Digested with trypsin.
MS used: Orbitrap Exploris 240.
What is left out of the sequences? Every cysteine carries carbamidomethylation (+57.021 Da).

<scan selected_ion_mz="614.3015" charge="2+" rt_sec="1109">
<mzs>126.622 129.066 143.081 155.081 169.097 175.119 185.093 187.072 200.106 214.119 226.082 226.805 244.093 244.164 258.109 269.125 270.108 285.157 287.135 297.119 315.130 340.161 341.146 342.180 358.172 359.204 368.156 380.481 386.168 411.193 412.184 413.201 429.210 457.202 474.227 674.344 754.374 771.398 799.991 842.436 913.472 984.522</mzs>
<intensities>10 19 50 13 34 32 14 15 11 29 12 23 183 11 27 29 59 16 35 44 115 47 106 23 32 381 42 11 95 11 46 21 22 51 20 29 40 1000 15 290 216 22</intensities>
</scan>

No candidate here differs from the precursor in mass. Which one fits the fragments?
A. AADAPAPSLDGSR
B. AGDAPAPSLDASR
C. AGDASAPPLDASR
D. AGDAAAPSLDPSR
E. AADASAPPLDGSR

The answer is D, AGDAAAPSLDPSR. Matched b and y ions stand at 3 for A, 7 for B, 6 for C, 14 for D and 3 for E.

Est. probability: 99%
Peak labels:
129.066	b2
143.081	AA internal
169.097	AP internal
175.119	y1
185.093	PS internal
187.072	DA internal
214.119	AAA internal
226.082	b3-H2O
244.093	b3
258.109	DAA internal
287.135	a4
297.119	b4-H2O
315.130	b4
342.180	y3-NH3
358.172	a5
359.204	y3
368.156	b5-H2O
386.168	b5
413.201	PSLD internal
429.210	a6
457.202	b6
474.227	y4
674.344	y6
754.374	b9
771.398	y7
842.436	y8
913.472	y9
984.522	y10